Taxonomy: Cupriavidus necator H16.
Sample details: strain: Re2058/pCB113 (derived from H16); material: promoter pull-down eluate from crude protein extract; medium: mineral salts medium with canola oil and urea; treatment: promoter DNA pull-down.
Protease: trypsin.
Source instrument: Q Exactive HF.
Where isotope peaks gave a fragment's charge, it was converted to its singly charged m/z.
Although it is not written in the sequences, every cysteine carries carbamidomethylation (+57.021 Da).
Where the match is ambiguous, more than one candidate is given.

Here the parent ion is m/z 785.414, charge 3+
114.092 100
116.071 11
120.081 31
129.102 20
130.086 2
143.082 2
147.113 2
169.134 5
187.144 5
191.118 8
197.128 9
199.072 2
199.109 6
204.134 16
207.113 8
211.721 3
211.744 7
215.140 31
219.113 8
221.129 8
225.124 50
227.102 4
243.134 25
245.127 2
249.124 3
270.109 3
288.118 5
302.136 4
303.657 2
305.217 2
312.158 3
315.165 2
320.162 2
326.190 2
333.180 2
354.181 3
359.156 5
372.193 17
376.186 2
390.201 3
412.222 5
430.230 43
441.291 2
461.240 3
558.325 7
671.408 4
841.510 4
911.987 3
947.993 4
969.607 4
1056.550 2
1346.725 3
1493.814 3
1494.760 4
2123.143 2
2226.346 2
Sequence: [Acetyl]-VTFAADTLFDFDKAVLKPEGK (confidence 85%)
PTMs: acetylation on the N-terminus; Calculated mass: 2353.2206 Da; Share of listed intensity explained: 84%; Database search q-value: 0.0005; Organism: Cupriavidus necator; Residues the ladder does not order: V1-T2, D6-L8, D10-D12, A14-V15
Labelled peaks:
m/z 147.113: y1 +K
m/z 204.134: y2 +G
m/z 333.180: y3 +E
m/z 430.230: y4 +P
m/z 558.325: y5 +K
m/z 671.408: y6 +L
m/z 841.510: y8 +AV
m/z 969.607: y9 +K
m/z 1346.725: y12 +DFD
m/z 1493.814: y13 +F
m/z 911.987: y16^2 +DTL
m/z 1056.550: y19^2 +FAA
m/z 243.134: b2 +[Acetyl]-VT
m/z 390.201: b3 +F
m/z 461.240: b4 +A
m/z 129.102: y1-18
m/z 130.086: y1-17
m/z 315.165: y3-18
m/z 412.222: y4-18
m/z 225.124: b2-18
m/z 372.193: b3-18
m/z 114.092: a1
m/z 215.140: a2
m/z 143.082: internal AA
m/z 191.118: internal FA-28
m/z 199.109: internal PE-28
m/z 219.113: internal FA
m/z 221.129: internal TF-28
m/z 227.102: internal PE
m/z 249.124: internal TF
m/z 270.109: internal ADT-18
m/z 288.118: internal ADT
m/z 320.162: internal TFA
m/z 359.156: internal AADT
m/z 376.186: internal LFD
m/z 120.081: imm(F)